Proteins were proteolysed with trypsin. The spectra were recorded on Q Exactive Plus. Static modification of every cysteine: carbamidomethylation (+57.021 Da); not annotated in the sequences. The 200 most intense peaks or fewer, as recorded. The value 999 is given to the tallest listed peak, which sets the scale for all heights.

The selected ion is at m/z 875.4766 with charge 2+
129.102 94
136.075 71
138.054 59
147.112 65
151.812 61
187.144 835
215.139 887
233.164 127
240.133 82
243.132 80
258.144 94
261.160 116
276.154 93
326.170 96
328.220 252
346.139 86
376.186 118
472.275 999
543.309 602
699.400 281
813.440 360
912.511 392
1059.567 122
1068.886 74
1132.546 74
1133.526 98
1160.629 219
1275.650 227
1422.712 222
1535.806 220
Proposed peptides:
  TILFDTFVNGVAPVEK, probability 99%
Modified residues: none; Precursor mass error: +2.1 ppm; Explained intensity: 90%; Backbone bonds with an ion: 12 of 15; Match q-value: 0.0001; Stretches of unproven order: T1-I2, G10-V11, P13-V14
Assigned peaks: 129.102 [y1-H2O+], 147.112 [y1+], 187.144 [a2+], 215.139 [b2+], 233.164 [internal-LF-CO], 258.144 [y2-H2O+], 261.160 [internal-LF], 276.154 [y2+], 326.170 [internal-PVE], 328.220 [b3+], 376.186 [internal-LFD], 472.275 [y4+], 543.309 [y5+], 699.400 [y7+], 813.440 [y8+], 912.511 [y9+], 1059.567 [y10+], 1160.629 [y11+], 1275.650 [y12+], 1422.712 [y13+], 1535.806 [y14+]